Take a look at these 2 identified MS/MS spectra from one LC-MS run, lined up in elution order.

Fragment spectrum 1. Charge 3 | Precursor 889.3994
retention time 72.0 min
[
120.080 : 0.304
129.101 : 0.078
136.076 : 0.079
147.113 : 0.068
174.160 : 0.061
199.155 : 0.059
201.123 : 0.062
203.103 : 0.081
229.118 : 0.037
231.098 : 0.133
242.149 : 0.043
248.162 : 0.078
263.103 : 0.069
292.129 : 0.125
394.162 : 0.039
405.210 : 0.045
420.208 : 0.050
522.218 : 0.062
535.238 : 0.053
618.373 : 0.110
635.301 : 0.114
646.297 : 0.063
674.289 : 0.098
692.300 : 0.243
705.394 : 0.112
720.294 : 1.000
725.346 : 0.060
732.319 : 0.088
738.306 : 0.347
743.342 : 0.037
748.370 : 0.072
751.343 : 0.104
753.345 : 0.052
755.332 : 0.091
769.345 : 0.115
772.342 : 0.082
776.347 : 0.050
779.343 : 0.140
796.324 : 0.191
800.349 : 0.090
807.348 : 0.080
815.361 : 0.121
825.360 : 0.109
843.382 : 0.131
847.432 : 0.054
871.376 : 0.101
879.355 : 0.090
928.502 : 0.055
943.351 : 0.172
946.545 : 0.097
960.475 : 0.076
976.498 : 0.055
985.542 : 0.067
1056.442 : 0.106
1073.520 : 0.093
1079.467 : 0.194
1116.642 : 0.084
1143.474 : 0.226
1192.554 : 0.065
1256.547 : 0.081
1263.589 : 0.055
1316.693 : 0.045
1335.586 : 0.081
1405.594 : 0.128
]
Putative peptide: TEYQLLDIDDGFLSLM(+15.99)NM(+15.99)DGDTK (confident)
PTMs: oxidation on M16 and oxidation on M18 | Theoretical neutral mass: 2665.1775 Da | Precursor error: -0.4 ppm | Cleavages seen: 15 of 22
Ions assigned:
ion	m/z
y1+ +K	147.113
y2+ +T	248.162
y4+ +GD	420.208
y5+ +D	535.238
y7+ +NM(+15.99)	796.324
y8+ +M(+15.99)	943.351
y9+ +L	1056.442
y10+ +S	1143.474
y11+ +L	1256.547
b2+ +TE	231.098
b3+ +Y	394.162
b4+ +Q	522.218
b5+ +L	635.301
b8+ +LDI	976.498
b11+ +DDG	1263.589
y1-H2O+	129.101
y7-CH4SO+	732.319
y8-CH4SO+	879.355
y10-CH4SO+	1079.467
y11-CH4SO+	1192.554
y14-H2O++	779.343
b9-H2O+	1073.520
a2+	203.103
internal YQL	405.210
immonium F	120.080
immonium Y	136.076

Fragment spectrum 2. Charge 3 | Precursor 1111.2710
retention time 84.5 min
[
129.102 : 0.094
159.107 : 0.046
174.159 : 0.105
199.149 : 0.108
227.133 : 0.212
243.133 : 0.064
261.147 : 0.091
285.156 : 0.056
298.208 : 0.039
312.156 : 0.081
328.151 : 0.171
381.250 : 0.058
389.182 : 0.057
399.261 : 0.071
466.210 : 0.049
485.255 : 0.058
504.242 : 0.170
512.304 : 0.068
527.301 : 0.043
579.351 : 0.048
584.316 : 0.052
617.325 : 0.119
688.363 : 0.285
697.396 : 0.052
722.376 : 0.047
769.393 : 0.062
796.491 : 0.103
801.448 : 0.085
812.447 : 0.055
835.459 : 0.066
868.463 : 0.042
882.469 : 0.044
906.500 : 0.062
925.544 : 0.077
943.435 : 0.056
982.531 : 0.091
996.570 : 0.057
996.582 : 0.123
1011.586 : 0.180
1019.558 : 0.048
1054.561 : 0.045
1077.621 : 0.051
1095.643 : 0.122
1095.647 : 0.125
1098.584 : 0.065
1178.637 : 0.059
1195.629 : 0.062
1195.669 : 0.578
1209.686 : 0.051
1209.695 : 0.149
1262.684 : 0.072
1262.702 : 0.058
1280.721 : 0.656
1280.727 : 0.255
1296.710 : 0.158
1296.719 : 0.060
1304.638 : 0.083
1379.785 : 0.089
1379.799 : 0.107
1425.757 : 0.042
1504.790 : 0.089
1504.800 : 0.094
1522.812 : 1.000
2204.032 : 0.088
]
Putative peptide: ILATLQGVEAVNAVLESTPETPSPLIAINENK (confident)
PTMs: none | Theoretical neutral mass: 3330.7923 Da | Precursor error: -0.3 ppm | Cleavages seen: 17 of 31
Ions assigned:
ion	m/z
y4+	504.242
y5+ +I	617.325
y6+ +A	688.363
y7+ +I	801.448
y9+ +PL	1011.586
y11+ +PS	1195.669
y12+ +T	1296.719
y13+ +E	1425.757
y14+ +P	1522.812
b4+	399.261
b8+	796.491
b9+ +E	925.544
b10+ +A	996.570
b11+ +V	1095.643
b12+ +N	1209.686
b13+ +A	1280.721
b14+ +V	1379.785
y1-H2O+	129.102
y11-NH3+	1178.637
y14-H2O+	1504.800
y23-NH3++	1195.629
b4-H2O+	381.250
b11-H2O+	1077.621
b13-H2O+	1262.702
internal LE	243.133
internal QGV	285.156
internal TPE	328.151
internal PSPLIA	579.351

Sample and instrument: Enzyme used for proteolysis: trypsin.